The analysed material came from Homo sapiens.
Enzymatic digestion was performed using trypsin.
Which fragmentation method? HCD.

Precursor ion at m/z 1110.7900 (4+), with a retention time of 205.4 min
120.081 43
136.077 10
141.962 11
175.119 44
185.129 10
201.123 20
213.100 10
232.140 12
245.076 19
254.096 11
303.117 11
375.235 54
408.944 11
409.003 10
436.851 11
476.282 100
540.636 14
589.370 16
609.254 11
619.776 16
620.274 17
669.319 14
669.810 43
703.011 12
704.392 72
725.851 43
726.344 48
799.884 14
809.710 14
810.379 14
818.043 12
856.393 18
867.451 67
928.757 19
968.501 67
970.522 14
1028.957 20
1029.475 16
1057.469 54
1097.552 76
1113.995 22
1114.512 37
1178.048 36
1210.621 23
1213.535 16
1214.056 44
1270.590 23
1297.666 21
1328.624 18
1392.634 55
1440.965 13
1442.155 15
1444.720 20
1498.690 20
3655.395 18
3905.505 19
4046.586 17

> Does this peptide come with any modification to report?
Yes, list deamidation on Q21.

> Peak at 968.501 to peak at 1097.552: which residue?
Difference 129.051, in line with glutamate (E) (residue mass 129.043).

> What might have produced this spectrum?
1. VADHIGSEHYEVLFNSEEGIQ[+0.9840]ALDEVIFSLETYDITTVR [0.85]
2. VADHIGSEHYEVLFN[+0.9840]SEEGIQALDEVIFSLETYDITTVR [0.10]

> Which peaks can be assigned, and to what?
120.08 -> F immonium, 136.08 -> Y immonium, 175.12 -> y1, 185.13 -> int(AL), 201.12 -> int(SL), 245.08 -> int(DE), 375.24 -> y3, 476.28 -> y4, 589.37 -> y5, 619.78 -> b11²⁺, 620.27 -> b11²⁺ iso1, 669.32 -> b12²⁺, 704.39 -> y6, 725.85 -> b13²⁺, 809.71 -> b22³⁺, 856.39 -> b15²⁺, 867.45 -> y7, 928.76 -> b25³⁺, 968.50 -> y8, 1028.96 -> b18²⁺, 1057.47 -> b19²⁺, 1097.55 -> y9, 1210.62 -> y10, 1214.06 -> b22²⁺, 1270.59 -> b23²⁺, 1297.67 -> y11, 1392.63 -> b25²⁺, 1442.16 -> b26²⁺, 1444.72 -> y12, 1498.69 -> b27²⁺